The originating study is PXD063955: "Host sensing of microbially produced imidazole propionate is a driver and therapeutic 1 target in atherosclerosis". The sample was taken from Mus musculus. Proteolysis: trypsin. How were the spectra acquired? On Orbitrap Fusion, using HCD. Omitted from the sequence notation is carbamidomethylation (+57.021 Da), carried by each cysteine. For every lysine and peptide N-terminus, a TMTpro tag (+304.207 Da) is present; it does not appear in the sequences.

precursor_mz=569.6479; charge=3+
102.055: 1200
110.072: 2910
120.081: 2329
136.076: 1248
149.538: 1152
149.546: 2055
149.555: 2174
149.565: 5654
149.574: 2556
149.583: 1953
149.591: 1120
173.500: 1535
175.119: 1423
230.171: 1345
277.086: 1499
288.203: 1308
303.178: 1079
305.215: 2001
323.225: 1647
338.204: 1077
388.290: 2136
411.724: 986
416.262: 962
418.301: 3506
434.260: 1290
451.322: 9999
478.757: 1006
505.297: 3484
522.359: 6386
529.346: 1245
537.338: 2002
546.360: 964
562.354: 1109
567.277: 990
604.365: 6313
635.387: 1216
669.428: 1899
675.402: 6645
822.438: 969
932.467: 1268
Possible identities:
1. EAVAM(ox)ESFAK, probability 99%
Modifications: oxidation on M5
Precursor error: +0.7 ppm
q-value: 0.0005
Protein match: T-complex protein 1 subunit beta (Cct2, P80314)
Order taken from the database: E6-S7
Explained peaks:
ion	m/z
E immonium	102.055
F immonium	120.081
internal M(ox)E	277.086
whole tag	305.215
b1	434.260
y1	451.322
b2	505.297
y2	522.359
b3	604.365
y3	669.428
b4	675.402
b5	822.438